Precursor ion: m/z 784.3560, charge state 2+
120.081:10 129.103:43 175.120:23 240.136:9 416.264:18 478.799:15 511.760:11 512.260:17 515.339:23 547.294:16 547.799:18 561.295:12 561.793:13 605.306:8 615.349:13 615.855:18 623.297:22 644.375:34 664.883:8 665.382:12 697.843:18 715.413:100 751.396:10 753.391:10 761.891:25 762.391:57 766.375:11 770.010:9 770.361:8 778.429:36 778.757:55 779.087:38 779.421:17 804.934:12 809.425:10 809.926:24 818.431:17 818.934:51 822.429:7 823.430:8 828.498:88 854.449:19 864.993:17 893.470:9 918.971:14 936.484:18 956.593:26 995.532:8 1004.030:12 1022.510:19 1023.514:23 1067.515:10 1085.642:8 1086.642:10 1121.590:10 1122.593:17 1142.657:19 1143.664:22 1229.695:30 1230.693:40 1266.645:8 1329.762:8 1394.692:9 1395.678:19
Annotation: y1 +R = 175.120 | y6 = 766.375 | y8 +GL = 936.484 | y9 +M = 1067.515
Possible identities:
1. DEQQMGLAEEVYR [highly likely]
Bond coverage: 4 of 12
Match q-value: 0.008
Measured neutral mass: 1566.697 Da
Order not fixed by the main ion series: D1-Q4, G6-L7, A8-Y12

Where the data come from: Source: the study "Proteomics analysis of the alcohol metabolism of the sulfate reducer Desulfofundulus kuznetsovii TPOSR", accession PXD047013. Source organism: Desulfofundulus sp. TPOSR. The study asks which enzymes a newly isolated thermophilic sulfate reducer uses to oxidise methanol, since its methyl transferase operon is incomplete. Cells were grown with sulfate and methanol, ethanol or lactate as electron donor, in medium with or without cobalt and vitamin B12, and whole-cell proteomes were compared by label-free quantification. Protein cleavage by trypsin. Measured on Orbitrap Exploris 480 (HCD).